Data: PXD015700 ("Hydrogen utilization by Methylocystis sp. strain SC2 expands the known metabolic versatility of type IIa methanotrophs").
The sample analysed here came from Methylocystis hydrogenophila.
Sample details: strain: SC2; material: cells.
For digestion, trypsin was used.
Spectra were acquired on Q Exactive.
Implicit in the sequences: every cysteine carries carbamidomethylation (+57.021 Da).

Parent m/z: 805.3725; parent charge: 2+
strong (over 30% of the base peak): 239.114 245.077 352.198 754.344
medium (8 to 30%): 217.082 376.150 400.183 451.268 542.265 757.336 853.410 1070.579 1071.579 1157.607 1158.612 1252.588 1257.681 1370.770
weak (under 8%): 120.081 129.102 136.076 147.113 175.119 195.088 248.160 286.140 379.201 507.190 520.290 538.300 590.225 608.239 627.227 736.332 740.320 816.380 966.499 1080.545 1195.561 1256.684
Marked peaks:
mz,ion
147.113,y1 +K
248.160,y2 +T
379.201,y3 +M
542.265,y4 +Y
754.344,y6 +PD
853.410,y7 +V
966.499,y8 +L
1080.545,y9 +N
1195.561,y10 +D
1252.588,y11 +G
245.077,b2 +DE
757.336,b7
129.102,y1-H2O
736.332,y6-H2O
627.227,b6-NH3
217.082,a2
286.140,int(IGD)
376.150,int(PDY)
400.183,int(IGDN)
507.190,int(PDYM)
608.239,int(PDYMT)
136.076,Imm-Y
Proposed peptide: DEIGDNLVPDYMTK
ID confidence: firm
PTMs: none
Molecular formula: C69H108N16O26S
Precursor error: -2.3 ppm
Intensity explained: 59%
Stretches of unproven order: D1-E2, P9-D10